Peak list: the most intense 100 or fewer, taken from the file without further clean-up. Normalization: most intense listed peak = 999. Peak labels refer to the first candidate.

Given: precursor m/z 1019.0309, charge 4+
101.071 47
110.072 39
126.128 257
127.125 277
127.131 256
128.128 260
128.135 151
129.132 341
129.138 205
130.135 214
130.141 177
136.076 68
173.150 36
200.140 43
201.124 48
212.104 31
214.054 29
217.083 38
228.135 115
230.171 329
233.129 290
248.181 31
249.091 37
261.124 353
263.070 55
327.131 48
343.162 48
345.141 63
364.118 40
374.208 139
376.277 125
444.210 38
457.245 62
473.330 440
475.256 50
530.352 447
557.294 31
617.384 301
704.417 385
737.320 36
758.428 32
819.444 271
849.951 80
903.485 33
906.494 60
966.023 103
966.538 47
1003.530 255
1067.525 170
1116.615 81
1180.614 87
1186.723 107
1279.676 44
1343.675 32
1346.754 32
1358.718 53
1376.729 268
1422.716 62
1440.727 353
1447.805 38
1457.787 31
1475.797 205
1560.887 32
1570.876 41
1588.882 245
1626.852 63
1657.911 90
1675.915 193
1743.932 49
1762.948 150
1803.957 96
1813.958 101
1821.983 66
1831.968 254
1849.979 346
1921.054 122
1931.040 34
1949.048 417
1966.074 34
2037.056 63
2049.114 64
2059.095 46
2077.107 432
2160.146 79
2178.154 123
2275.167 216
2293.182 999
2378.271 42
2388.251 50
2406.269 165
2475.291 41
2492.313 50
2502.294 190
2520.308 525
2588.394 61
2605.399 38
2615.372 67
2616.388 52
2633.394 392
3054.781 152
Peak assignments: 376.277 is y1+ +K(+229.16), 473.330 is y2+ +P, 530.352 is y3+ +G, 617.384 is y4+ +S, 704.417 is y5+ +S, 819.444 is y6+ +D, 1067.525 is y8+ +TM(+15.99), 1180.614 is y9+ +L, 1343.675 is y10+ +Y, 1440.727 is y11+ +P, 758.428 is b5+, 1186.723 is b7+ +AK(+229.16), 1346.754 is b8+ +C(+57.02), 1475.797 is b9+ +E, 1588.882 is b10+ +L, 1675.915 is b11+ +S, 1762.948 is b12+ +S, 1849.979 is b13+ +S, 1949.048 is b14+ +V, 2077.107 is b15+ +Q, 2178.154 is b16+ +T, 2293.182 is b17+ +D, 2406.269 is b18+ +I, 2520.308 is b19+ +N, 2633.394 is b20+ +L, 1003.530 is y8-CH4SO+, 1116.615 is y9-CH4SO+, 1279.676 is y10-CH4SO+, 1376.729 is y11-CH4SO+, 1422.716 is y11-H2O+, 1457.787 is b9-H2O+, 1570.876 is b10-H2O+, 1657.911 is b11-H2O+, 1831.968 is b13-H2O+, 1931.040 is b14-H2O+, 966.023 is b14-H2O++, 2059.095 is b15-H2O+, 2160.146 is b16-H2O+, 2275.167 is b17-H2O+, 2388.251 is b18-H2O+, 2502.294 is b19-H2O+, 2615.372 is b20-H2O+, 1447.805 is a9+, 1560.887 is a10+, 1821.983 is a13+, 1921.054 is a14+, 2049.114 is a15+, 2378.271 is a18+, 2492.313 is a19+, 2605.399 is a20+, 2037.056 is prec++, 200.140 is internal-VQ-CO, 201.124 is internal-LS, 217.083 is internal-TD, 228.135 is internal-VQ, 233.129 is internal-PY-CO, 249.091 is internal-TM(+15.99), 261.124 is internal-PY, 263.070 is internal-M(+15.99)D, 327.131 is internal-QTD-H2O, 343.162 is internal-DIN, 345.141 is internal-QTD, 364.118 is internal-TM(+15.99)D, 374.208 is internal-LPY, 444.210 is internal-VQTD, 475.256 is internal-PYLT, 737.320 is internal-PYLTM(+15.99)D, 101.071 is immonium Q, 136.076 is immonium Y, 230.171 is tag ion, 126.128 is reporter ion, 127.125 is reporter ion, 127.131 is reporter ion, 128.128 is reporter ion, 128.135 is reporter ion, 129.132 is reporter ion, 129.138 is reporter ion, 130.135 is reporter ion, 130.141 is reporter ion, 2616.388 is b20-H2O+ isotope
Top candidate: EAAEK(+229.16)AK(+229.16)C(+57.02)ELSSSVQTDINLPYLTM(+15.99)DSSGPK(+229.16) 99%
Mods: a TMT 6/10/11-plex tag on K5, a TMT 6/10/11-plex tag on K7, carbamidomethylation on C8, oxidation on M25 and a TMT 6/10/11-plex tag on K31 | Molecular formula: C166[13C]12H293N40[15N]3O60S2 | Theoretical neutral mass: 4072.0953 Da | Share of listed intensity explained: 92% | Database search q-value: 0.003 | From protein: Stress-70 protein, mitochondrial (HSPA9, P38646) | Location: 310-340 | Observed mass: 4072.094 Da | Order not shown by the fragments: E1-K5, A6-K7, T24-M25

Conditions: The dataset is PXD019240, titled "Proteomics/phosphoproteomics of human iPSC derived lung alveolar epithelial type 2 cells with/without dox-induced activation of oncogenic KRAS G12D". The sample comes from Homo sapiens. Digestion protease: trypsin. Instrument used: Q Exactive HF-X. The peak lists were processed by MaxQuant, which moves fragments of known charge to their 1+ m/z.